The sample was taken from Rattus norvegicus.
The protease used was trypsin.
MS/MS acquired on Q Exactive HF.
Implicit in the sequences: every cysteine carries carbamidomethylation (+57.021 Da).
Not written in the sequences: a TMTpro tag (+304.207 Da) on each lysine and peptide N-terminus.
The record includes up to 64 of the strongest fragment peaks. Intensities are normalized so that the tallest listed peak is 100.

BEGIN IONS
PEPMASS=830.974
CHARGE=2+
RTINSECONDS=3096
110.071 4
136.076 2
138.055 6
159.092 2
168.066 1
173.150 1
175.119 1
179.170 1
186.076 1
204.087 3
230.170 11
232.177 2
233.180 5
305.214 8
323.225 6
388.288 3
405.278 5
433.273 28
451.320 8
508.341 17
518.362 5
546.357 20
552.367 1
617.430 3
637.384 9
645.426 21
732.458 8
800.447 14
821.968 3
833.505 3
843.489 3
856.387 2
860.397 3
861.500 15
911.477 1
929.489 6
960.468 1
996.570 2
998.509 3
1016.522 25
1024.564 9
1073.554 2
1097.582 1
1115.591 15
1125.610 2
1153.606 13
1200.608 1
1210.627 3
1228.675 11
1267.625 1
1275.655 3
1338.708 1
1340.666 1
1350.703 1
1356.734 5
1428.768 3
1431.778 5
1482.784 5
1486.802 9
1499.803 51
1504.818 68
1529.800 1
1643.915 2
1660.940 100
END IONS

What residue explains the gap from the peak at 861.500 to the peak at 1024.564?
The spacing comes out at 163.064. That corresponds to tyrosine (Y), residue mass 163.063.

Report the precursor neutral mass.
Subtract 1.00728 from the m/z and multiply the result by 2: 1659.933 Da.

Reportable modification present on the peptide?
No, nothing to report.

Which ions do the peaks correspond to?
451.320 -> y1 +K; 508.341 -> y2 +G; 637.384 -> y3 +E; 800.447 -> y4 +Y; 929.489 -> y5 +E; 1016.522 -> y6 +S; 1115.591 -> y7 +V; 1228.675 -> y8 +I; 433.273 -> b1 +Q; 546.357 -> b2 +I; 645.426 -> b3 +V; 732.458 -> b4 +S; 861.500 -> b5 +E; 1024.564 -> b6 +Y; 1153.606 -> b7 +E; 1210.627 -> b8 +G; 911.477 -> y5-18; 998.509 -> y6-18; 1097.582 -> y7-18; 843.489 -> b5-18; 405.278 -> a1; 518.362 -> a2; 617.430 -> a3; 833.505 -> a5; 996.570 -> a6; 1125.610 -> a7; 821.968 -> parent-18^2; 1660.940 -> parent; 136.076 -> immonium Y; 305.214 -> tag ion

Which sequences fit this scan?
QIVSEYEGK - 99%